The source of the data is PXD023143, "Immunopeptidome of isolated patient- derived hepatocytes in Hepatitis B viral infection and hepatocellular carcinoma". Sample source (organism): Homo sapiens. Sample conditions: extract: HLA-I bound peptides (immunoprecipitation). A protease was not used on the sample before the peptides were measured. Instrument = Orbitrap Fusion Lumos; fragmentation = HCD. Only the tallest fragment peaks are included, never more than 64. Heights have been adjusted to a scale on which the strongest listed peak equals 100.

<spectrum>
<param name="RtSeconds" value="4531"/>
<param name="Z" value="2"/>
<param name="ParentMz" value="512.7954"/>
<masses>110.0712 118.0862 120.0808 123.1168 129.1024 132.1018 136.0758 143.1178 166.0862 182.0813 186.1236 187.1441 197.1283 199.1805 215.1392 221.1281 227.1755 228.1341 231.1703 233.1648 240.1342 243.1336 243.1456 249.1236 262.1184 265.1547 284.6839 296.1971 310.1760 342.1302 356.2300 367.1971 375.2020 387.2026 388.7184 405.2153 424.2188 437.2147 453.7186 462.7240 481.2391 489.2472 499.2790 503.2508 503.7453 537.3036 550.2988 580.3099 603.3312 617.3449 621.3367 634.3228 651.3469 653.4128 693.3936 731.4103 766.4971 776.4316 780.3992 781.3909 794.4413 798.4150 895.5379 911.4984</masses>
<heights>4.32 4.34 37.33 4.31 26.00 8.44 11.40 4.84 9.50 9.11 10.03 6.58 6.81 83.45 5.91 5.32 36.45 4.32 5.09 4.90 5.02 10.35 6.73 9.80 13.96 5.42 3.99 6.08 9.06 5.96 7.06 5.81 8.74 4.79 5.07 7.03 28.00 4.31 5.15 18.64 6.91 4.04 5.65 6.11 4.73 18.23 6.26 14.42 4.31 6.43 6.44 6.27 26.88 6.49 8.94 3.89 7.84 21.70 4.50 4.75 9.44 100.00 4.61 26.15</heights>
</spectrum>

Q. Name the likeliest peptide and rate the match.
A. LLFNLGGKY (confidence 99%)

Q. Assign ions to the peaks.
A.
120.0808: F immonium
136.0758: Y immonium
182.0813: y1
186.1236: internal GK
199.1805: a2
227.1755: b2
228.1341: internal NL
243.1456: internal GGK
262.1184: internal FN
310.1760: y2
356.2300: b3-H2O
367.1971: y3
375.2020: internal LFN
424.2188: y4
537.3036: y5
634.3228: y6-NH3
651.3469: y6
781.3909: y7-NH3
798.4150: y7
911.4984: y8
Probably mixed in: HLTEVLTLV (2+, m/z 512.81): y1 118.0862, y2 231.1703, b4 481.2391, b5 580.3099, b6 693.3936, b7 794.4413